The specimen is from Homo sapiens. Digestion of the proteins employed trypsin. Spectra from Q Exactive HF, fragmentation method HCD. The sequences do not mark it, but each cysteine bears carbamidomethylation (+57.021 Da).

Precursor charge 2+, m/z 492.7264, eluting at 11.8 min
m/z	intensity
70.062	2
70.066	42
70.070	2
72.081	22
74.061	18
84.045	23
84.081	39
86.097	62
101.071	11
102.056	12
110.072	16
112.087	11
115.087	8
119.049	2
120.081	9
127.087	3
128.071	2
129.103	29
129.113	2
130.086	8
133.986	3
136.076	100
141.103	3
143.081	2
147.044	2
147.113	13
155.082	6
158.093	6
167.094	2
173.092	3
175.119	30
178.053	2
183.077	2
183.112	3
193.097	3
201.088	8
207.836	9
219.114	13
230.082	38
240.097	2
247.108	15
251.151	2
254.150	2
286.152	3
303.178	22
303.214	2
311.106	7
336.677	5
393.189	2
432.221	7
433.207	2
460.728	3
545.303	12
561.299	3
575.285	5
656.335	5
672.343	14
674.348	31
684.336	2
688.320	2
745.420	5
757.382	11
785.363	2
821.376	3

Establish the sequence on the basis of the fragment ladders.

From precursor m/z 492.7264 and charge 2+, the neutral mass comes to 983.438 Da.

y ladder, starting at 19.018 for water plus a proton, read from the C-terminus:
y1 175.119: +156.101 = R
y2 303.178: +128.059 = Q
y3 432.221: +129.043 = E
y4 545.303: +113.082 = L/I
y5 674.348: +129.045 = E
y6 821.376: +147.028 = M(+15.99)
Beyond the last y ion, up to the whole peptide (MH+): 163.07 = Y

The sequence assigned to this spectrum is YM(+15.99)ELEQR, and its computed mass is 983.438 Da. Caveat: nothing in these steps tells L from I.

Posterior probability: 0.99
Ions assigned: [(84.045, "imm(E-H2O)"), (86.097, "imm(L/I)"), (101.071, "imm(Q)"), (102.056, "imm(E)"), (112.087, "imm(R-NH3)"), (129.113, "imm(R)"), (136.076, "imm(Y)"), (158.093, "y1-NH3"), (175.119, "y1"), (247.108, "b2-CH4SO"), (286.152, "y2-NH3"), (303.178, "y2"), (311.106, "b2"), (432.221, "y3"), (460.728, "precursor-CH4SO²⁺"), (545.303, "y4"), (656.335, "y5-H2O"), (674.348, "y5"), (757.382, "y6-CH4SO"), (821.376, "y6")]